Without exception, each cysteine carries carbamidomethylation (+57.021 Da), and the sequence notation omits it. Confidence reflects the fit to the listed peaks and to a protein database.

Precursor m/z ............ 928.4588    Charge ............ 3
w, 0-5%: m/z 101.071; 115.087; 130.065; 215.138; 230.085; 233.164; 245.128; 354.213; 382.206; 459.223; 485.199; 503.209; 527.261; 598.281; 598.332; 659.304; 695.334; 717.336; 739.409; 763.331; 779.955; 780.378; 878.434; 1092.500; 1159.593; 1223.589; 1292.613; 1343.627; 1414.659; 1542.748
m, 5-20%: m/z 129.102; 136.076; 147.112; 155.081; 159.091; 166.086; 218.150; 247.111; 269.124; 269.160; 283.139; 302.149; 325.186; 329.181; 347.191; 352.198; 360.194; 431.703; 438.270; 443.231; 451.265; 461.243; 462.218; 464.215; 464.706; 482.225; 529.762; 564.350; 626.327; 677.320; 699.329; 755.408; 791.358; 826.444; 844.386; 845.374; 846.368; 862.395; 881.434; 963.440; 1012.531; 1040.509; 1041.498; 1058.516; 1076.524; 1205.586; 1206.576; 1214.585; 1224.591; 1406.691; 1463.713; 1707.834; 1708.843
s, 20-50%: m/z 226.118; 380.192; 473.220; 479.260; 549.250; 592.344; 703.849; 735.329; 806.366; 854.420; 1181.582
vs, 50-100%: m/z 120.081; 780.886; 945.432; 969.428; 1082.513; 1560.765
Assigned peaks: -
Ranking: unknown
Measured neutral mass: 2782.355 Da

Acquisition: Sample details: organism: microbial mat metagenome (Epsilon- and Gammaproteobacteria); material: filamentous microbial biofilm; setting: shallow-water marine gas vent, about 3 m depth; extract: total protein, Laemmli buffer and urea, in-gel trypsin digest; method: label-free nanoLC-MS/MS, C18, Q Exactive HF, data-dependent acquisition. Digestion enzyme: trypsin.